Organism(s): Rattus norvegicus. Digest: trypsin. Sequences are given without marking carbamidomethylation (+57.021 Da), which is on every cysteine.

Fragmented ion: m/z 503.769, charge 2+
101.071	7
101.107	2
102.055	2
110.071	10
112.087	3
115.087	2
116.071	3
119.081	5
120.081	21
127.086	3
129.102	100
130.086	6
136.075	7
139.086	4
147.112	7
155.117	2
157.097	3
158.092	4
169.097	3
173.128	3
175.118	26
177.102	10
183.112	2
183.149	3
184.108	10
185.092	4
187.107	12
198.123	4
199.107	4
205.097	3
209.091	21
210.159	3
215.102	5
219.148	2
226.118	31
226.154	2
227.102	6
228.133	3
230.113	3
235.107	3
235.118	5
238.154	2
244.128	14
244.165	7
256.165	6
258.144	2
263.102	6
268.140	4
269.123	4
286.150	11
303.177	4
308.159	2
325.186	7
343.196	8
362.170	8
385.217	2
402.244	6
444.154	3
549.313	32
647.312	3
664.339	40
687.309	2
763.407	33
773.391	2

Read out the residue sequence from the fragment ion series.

In neutral form, the 2+ precursor at m/z 503.769 has a mass of 1005.523 Da.

y series, C-terminal end first, starting from the mass of water plus a proton (19.018):
y1 175.118: +156.100 = R
y2 303.177: +128.059 = Q
y3 402.244: +99.067 = V
y4 549.313: +147.069 = F
y5 664.339: +115.026 = D
y6 763.407: +99.068 = V
Last y ion to MH+: 243.12 = perhaps D + K, or R + S (order unknown)

b series, read from the N-terminus, beginning at a proton (1.007):
b2 244.128: +243.121 = perhaps D + K, or G + W, or R + S (order unknown)
b3 343.196: +99.068 = V

Sequence with mass gaps: {243.121}VDFVQR.

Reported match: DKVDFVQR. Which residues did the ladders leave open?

DK weighs 243.122, for the gap of 243.121.
The peptide's calculated mass is 1005.524 Da.

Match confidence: very strong
Fragment ions:
- 101.071: Imm-Q
- 101.107: Imm-K
- 112.087: Imm-R-NH3
- 120.081: Imm-F
- 158.092: y1-NH3
- 175.118: y1
- 187.107: VD-CO internal
- 215.102: VD internal
- 226.118: b2-H2O
- 227.102: b2-NH3
- 228.133: VQ internal
- 235.107: DF-CO internal
- 244.128: b2
- 263.102: DF internal
- 286.150: y2-NH3
- 303.177: y2
- 325.186: b3-H2O
- 343.196: b3
- 362.170: VDF internal
- 385.217: y3-NH3
- 402.244: y3
- 549.313: y4
- 647.312: y5-NH3
- 664.339: y5
- 763.407: y6